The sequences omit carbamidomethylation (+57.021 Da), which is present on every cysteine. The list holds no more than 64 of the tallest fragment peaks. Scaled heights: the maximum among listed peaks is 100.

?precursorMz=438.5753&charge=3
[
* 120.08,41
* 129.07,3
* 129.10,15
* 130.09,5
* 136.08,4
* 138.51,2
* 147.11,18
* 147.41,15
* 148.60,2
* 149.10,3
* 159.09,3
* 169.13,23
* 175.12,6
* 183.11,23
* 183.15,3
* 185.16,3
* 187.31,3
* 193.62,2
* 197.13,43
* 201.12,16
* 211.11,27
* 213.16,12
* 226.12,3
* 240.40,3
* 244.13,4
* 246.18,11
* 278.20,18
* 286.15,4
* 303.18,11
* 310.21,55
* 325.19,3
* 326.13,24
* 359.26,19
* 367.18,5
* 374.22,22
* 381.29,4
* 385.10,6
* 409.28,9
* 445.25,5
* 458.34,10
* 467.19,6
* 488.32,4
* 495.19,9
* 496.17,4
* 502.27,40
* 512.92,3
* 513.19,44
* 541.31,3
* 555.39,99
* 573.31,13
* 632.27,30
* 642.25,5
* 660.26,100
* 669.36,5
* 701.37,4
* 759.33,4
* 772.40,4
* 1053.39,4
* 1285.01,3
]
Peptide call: KDN[Ammonia-loss]GDFVPVLVK, 70%
Measured neutral mass: 1312.704 Da
Peak identities:
[
* 120.08,41 (imm(F))
* 129.07,3 (n/a)
* 129.10,15 (y1-H2O)
* 130.09,5 (y1-NH3)
* 136.08,4 (n/a)
* 138.51,2 (n/a)
* 147.11,18 (y1)
* 147.41,15 (n/a)
* 148.60,2 (n/a)
* 149.10,3 (n/a)
* 159.09,3 (n/a)
* 169.13,23 (internal-VP-CO)
* 175.12,6 (n/a)
* 183.11,23 (n/a)
* 183.15,3 (n/a)
* 185.16,3 (internal-VL-CO)
* 187.31,3 (n/a)
* 193.62,2 (n/a)
* 197.13,43 (internal-VP)
* 201.12,16 (n/a)
* 211.11,27 (n/a)
* 213.16,12 (internal-VL)
* 226.12,3 (b2-H2O)
* 240.40,3 (n/a)
* 244.13,4 (b2)
* 246.18,11 (y2)
* 278.20,18 (y5^2)
* 286.15,4 (n/a)
* 303.18,11 (n/a)
* 310.21,55 (internal-PVL)
* 325.19,3 (n/a)
* 326.13,24 (n/a)
* 359.26,19 (y3)
* 367.18,5 (n/a)
* 374.22,22 (n/a)
* 381.29,4 (n/a)
* 385.10,6 (internal-DN[Ammonia-loss]GD)
* 409.28,9 (internal-VPVL)
* 445.25,5 (n/a)
* 458.34,10 (y4)
* 467.19,6 (n/a)
* 488.32,4 (n/a)
* 495.19,9 (b5-H2O)
* 496.17,4 (b5-NH3)
* 502.27,40 (n/a)
* 512.92,3 (n/a)
* 513.19,44 (b5)
* 541.31,3 (n/a)
* 555.39,99 (y5)
* 573.31,13 (n/a)
* 632.27,30 (a6)
* 642.25,5 (b6-H2O)
* 660.26,100 (b6)
* 669.36,5 (n/a)
* 701.37,4 (n/a)
* 759.33,4 (b7)
* 772.40,4 (n/a)
* 1053.39,4 (n/a)
* 1285.01,3 (n/a)
]

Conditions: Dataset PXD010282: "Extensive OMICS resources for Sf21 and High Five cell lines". Species listed for the study: Spodoptera frugiperda and Trichoplusia ni. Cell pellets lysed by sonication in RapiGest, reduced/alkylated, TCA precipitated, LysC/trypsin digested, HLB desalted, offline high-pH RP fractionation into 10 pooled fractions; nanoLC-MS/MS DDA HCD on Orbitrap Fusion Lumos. Conditions of this sample: strain: High Five; material: cells; extract: tryptic peptides, high pH reversed-phase prefractionated; method: MaxQuant Andromeda peak list, HCD FTMS. The enzyme used for digestion was trypsin. Fragments with a clear isotope pattern were recalculated as singly charged ions.